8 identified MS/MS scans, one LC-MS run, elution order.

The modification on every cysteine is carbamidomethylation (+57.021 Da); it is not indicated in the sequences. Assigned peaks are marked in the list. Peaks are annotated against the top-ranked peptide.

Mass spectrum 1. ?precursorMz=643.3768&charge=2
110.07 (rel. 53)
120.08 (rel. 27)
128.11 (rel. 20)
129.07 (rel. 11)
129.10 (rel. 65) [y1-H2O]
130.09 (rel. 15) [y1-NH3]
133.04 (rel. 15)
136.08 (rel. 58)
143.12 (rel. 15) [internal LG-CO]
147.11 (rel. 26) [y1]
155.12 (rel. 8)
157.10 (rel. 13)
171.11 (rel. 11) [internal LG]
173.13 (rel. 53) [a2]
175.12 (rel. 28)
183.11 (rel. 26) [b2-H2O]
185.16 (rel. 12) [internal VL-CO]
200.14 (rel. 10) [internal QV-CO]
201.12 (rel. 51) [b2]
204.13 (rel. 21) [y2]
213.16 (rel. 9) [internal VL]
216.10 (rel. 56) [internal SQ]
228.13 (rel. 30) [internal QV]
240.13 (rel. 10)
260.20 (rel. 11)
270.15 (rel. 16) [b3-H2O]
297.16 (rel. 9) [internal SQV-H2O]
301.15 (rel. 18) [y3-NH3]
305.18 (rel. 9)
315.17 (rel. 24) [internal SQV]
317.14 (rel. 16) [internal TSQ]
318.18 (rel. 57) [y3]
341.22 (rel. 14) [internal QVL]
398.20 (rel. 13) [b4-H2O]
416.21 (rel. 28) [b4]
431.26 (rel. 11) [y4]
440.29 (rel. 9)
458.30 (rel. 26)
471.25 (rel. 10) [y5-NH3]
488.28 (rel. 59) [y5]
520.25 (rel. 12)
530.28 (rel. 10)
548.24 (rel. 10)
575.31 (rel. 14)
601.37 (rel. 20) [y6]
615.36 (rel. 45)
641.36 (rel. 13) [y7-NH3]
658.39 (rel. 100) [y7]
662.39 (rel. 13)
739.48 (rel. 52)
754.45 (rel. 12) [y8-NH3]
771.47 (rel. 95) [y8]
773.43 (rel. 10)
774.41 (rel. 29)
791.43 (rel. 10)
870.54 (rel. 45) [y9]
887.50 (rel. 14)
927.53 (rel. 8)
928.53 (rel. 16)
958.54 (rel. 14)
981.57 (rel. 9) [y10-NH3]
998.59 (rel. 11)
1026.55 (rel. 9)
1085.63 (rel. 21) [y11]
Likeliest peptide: VTSQVLGLGINGK
Est. probability: 99%
Calculated mass: 1284.7402 Da; Organism: Mus musculus

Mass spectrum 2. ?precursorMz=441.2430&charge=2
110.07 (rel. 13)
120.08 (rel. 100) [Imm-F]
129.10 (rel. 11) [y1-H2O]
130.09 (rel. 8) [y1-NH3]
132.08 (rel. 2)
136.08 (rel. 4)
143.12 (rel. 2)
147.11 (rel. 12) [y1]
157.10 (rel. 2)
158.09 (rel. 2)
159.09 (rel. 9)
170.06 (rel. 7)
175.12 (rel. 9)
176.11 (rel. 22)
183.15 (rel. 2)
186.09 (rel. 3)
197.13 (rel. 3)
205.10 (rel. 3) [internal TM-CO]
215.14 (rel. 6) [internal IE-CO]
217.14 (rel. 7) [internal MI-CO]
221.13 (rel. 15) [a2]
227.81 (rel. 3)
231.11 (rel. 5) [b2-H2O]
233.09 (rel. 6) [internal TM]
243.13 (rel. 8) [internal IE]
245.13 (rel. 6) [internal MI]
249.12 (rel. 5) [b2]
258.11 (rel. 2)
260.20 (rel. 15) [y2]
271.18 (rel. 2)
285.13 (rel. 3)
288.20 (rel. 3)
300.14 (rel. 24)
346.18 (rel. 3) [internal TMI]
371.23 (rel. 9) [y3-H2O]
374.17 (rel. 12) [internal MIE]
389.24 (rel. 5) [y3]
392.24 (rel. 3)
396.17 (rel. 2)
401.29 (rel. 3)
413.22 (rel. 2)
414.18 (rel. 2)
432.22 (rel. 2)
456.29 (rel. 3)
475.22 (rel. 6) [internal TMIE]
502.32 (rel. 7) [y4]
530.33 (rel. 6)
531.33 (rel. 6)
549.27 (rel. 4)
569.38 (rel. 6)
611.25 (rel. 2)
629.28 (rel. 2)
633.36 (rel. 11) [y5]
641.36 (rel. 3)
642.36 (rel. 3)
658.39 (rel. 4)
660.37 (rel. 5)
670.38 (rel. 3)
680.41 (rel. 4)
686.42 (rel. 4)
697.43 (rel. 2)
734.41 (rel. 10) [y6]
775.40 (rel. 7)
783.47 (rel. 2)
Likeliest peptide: FTMIEIK
Est. probability: 99%
Calculated mass: 880.4728 Da; Organism: Mus musculus

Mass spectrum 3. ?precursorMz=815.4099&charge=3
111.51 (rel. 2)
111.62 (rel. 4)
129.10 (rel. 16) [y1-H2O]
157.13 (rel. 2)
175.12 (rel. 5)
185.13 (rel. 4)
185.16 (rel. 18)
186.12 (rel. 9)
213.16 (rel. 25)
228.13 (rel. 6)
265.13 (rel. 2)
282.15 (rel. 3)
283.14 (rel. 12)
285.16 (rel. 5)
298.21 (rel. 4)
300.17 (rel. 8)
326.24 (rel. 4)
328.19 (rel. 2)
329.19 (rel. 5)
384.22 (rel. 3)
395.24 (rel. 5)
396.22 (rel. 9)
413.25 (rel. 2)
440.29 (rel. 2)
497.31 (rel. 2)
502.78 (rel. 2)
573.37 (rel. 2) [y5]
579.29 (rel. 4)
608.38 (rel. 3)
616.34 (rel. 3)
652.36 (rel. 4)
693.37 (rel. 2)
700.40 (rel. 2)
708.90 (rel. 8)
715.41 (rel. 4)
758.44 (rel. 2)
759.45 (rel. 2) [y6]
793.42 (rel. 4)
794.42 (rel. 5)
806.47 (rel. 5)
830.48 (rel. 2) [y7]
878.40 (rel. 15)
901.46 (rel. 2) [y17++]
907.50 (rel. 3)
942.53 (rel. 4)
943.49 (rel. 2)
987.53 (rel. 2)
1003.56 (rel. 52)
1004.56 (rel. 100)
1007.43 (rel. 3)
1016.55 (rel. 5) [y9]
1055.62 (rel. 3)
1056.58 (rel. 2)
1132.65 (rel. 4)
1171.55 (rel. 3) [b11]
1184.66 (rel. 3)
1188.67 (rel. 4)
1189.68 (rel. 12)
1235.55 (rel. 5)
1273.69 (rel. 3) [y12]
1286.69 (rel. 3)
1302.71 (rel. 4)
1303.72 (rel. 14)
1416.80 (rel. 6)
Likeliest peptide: LSQNSLAAQEEGSLGEAWAQVKK
Est. probability: 90%
Calculated mass: 2443.2343 Da; Organism: Mus musculus
Probable co-eluting peptide: LVINGKPITIFQER, charge 2, m/z 814.48; its peaks: y1 175.12 | b2 213.16 | b3 326.24 | b4 440.29 | y4 579.29 | y6 793.42 | y8 1003.56 | y10 1188.67 | y11 1302.71

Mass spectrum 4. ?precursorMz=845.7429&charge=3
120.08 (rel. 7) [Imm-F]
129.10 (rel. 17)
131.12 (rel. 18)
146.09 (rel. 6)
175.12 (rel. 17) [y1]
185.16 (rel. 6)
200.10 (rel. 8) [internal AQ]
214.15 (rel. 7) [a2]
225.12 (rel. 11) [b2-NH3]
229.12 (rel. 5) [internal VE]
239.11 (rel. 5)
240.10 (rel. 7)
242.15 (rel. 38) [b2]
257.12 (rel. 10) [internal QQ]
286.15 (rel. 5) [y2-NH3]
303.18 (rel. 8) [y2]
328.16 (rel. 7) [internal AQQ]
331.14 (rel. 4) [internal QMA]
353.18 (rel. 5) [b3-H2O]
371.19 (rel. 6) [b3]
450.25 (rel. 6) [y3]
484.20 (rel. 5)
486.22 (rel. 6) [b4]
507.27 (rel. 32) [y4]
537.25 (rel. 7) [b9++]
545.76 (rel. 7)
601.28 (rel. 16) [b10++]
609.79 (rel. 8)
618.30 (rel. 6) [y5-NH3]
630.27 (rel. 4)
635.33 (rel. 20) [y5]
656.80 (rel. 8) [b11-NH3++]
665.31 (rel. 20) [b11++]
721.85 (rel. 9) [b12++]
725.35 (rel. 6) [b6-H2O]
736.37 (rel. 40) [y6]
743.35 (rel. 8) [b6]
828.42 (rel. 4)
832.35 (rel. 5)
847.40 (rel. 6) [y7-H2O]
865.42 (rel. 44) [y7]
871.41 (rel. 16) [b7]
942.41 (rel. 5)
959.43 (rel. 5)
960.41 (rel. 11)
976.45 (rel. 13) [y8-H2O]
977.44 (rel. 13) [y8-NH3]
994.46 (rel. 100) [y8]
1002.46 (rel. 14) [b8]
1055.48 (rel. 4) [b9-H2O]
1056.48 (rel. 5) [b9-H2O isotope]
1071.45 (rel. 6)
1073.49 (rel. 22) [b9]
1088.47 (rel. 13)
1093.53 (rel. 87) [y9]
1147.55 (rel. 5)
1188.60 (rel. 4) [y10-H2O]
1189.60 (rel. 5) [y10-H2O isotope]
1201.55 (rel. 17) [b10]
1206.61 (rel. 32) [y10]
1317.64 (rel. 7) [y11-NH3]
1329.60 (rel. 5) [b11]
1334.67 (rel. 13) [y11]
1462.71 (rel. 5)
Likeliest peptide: LQEDKEQMAQQLVEETQGFQR
Est. probability: 99%
Calculated mass: 2534.2071 Da; Organism: Mus musculus

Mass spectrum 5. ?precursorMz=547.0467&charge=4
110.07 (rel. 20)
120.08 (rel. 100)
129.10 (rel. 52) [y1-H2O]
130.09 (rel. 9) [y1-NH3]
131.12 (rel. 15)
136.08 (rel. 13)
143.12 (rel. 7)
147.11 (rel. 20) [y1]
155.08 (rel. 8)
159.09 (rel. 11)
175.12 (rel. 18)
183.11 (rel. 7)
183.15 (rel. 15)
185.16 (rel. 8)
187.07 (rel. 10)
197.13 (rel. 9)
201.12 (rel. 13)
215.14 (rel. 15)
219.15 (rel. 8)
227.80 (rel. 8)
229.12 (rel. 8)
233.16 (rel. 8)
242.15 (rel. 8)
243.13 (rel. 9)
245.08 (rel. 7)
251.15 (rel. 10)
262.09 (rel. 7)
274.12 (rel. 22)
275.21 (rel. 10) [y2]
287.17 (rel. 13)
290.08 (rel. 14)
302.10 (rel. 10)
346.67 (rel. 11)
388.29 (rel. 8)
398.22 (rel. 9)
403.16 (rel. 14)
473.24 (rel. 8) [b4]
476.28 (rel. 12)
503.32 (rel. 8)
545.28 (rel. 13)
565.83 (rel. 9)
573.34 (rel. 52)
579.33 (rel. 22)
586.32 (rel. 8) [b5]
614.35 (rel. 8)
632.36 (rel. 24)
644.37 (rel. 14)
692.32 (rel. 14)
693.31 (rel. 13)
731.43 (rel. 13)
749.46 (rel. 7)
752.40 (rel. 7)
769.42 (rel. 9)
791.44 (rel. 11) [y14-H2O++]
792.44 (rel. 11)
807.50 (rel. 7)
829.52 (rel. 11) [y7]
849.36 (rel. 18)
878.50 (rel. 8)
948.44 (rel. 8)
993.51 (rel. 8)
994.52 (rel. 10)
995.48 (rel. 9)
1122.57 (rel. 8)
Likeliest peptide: KTENLQEVDGEIEALLQKK
Est. probability: 90%
Calculated mass: 2184.1638 Da; Organism: Mus musculus

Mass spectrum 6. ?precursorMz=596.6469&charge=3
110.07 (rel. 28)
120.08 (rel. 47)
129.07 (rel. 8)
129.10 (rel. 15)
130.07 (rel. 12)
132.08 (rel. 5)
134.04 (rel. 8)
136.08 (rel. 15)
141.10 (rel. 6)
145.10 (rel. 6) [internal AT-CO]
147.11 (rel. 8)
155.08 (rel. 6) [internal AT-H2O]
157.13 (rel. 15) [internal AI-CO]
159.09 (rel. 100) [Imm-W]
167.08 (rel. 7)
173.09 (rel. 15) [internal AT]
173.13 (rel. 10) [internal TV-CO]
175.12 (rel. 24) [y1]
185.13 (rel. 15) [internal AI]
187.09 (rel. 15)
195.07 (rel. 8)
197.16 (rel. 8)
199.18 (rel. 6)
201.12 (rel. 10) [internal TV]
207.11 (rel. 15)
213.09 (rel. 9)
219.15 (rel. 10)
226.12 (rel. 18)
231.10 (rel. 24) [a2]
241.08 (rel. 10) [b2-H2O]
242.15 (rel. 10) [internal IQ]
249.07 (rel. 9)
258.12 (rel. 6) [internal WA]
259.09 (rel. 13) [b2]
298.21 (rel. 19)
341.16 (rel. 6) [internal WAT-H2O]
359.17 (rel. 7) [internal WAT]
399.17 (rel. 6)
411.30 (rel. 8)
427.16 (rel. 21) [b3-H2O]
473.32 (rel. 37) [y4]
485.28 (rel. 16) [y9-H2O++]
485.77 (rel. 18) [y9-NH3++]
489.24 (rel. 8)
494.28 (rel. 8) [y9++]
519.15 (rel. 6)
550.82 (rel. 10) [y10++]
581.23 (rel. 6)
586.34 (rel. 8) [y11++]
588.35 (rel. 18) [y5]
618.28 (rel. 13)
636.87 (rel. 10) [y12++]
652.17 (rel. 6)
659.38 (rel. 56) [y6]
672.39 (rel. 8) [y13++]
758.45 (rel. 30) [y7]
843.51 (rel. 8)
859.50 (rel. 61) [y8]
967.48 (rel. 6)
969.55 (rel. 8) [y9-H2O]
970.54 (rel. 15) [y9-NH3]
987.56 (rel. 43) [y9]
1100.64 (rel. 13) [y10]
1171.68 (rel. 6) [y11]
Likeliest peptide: EEWATAIQTVADGLKR
Est. probability: 99%
Calculated mass: 1786.9214 Da; Organism: Mus musculus

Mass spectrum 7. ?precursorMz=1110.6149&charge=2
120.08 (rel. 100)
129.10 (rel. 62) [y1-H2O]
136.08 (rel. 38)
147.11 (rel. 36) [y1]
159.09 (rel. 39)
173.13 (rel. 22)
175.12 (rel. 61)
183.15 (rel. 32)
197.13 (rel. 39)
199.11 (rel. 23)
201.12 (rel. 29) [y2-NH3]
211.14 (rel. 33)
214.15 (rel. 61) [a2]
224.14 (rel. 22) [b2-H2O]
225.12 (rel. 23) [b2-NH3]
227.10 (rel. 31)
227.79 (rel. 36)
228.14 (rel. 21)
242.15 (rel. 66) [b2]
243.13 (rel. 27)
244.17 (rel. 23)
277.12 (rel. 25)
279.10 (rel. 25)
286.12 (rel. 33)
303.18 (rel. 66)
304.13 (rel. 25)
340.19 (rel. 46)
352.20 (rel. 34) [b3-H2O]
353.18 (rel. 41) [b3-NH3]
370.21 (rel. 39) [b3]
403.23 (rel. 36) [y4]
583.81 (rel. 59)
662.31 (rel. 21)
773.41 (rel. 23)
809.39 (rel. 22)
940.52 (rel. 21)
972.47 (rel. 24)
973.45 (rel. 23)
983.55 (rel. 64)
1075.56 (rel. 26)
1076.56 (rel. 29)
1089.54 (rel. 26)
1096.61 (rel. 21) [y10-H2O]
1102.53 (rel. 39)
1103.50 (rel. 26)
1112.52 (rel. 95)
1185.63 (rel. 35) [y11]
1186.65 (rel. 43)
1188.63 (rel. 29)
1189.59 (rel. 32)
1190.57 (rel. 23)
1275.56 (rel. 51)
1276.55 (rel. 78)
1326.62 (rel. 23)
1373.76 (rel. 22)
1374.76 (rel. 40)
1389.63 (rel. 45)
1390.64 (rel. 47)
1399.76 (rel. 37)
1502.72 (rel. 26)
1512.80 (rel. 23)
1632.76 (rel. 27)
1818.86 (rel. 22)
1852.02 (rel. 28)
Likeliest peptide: QIQPLELNVAELQDLLGQAK
Est. probability: 90%
Calculated mass: 2219.2161 Da; Organism: Mus musculus

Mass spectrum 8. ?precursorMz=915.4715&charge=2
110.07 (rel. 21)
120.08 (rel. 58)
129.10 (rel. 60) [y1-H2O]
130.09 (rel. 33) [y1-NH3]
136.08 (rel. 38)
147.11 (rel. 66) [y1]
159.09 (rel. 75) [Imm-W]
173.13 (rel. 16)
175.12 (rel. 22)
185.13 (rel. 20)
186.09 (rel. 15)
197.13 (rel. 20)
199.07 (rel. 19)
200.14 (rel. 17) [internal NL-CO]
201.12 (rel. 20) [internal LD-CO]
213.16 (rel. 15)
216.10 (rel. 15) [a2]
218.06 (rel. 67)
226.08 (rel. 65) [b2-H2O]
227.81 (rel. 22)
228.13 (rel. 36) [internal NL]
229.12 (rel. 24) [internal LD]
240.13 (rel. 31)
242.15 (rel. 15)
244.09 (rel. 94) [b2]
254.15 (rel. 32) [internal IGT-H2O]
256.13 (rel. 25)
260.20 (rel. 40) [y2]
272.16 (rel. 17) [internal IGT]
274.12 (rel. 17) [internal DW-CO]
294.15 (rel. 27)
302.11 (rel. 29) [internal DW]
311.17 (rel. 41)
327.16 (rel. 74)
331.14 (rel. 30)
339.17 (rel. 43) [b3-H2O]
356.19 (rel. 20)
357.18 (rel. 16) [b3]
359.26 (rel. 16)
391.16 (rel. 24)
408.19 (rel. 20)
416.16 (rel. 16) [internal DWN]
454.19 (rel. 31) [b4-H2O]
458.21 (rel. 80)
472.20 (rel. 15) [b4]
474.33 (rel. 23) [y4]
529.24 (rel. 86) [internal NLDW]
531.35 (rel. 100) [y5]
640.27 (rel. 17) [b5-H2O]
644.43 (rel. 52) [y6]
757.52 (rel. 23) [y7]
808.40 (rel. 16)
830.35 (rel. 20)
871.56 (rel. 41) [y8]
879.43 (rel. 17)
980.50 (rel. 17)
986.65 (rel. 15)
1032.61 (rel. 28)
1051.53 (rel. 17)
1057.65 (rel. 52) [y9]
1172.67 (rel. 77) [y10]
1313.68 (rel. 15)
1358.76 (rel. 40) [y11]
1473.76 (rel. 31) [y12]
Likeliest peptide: ENLDWDWNLIGTILK
Est. probability: 99%
Calculated mass: 1828.9359 Da; Organism: Mus musculus

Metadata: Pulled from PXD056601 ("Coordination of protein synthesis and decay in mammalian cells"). The analysed material came from Mus musculus. Digestion: trypsin. Fragmentation by HCD; spectra measured on Orbitrap Exploris 480.